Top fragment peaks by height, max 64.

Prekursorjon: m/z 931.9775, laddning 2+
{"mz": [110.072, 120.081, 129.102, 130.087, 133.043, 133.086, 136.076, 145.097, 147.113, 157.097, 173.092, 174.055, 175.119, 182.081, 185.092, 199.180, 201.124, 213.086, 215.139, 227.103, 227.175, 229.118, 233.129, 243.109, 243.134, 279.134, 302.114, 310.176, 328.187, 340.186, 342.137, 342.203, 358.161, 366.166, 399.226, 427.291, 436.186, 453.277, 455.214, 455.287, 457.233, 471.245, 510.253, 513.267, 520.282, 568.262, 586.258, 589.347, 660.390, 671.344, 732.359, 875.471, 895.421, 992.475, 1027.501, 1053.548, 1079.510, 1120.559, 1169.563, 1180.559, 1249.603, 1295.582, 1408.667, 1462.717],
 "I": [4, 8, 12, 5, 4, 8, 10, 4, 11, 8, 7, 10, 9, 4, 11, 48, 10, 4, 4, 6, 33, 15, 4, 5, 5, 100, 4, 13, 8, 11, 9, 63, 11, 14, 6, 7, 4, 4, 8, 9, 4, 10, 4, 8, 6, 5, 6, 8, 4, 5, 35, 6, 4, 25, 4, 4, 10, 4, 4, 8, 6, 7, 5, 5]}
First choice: ILDLLDTSPYPDELMK, probability 0.99
Mods: none; Chemical formula: C84H135N17O28S; Monoisotopic mass: 1861.9383 Da; Cleavages seen: 11 of 15; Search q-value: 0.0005; Precursor neutral mass: 1861.940 Da; Order taken from the database: P11-D12, E13-M15
Assignments: 129.102 [y_1-18], 130.087 [y_1-17], 136.076 [immonium Y], 147.113 [y_1], 199.180 [a_2], 227.175 [b_2], 342.203 [b_3], 358.161 [int(DEL)], 427.291 [a_4], 455.214 [int(PDEL)], 455.287 [b_4], 457.233 [int(DLLD)], 520.282 [y_4], 586.258 [int(PDELM)], 732.359 [y_6], 895.421 [y_7], 992.475 [y_8], 1079.510 [y_9], 1180.559 [y_10], 1295.582 [y_11], 1408.667 [y_12]

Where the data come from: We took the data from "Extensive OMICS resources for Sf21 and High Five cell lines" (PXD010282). The study's record names Spodoptera frugiperda and Trichoplusia ni. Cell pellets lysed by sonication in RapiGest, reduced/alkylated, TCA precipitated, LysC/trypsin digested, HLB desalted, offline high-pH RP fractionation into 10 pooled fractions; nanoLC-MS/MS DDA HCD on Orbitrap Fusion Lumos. Peptides were generated by digestion with trypsin. Charge deconvolution was applied to those fragments whose charge was readable.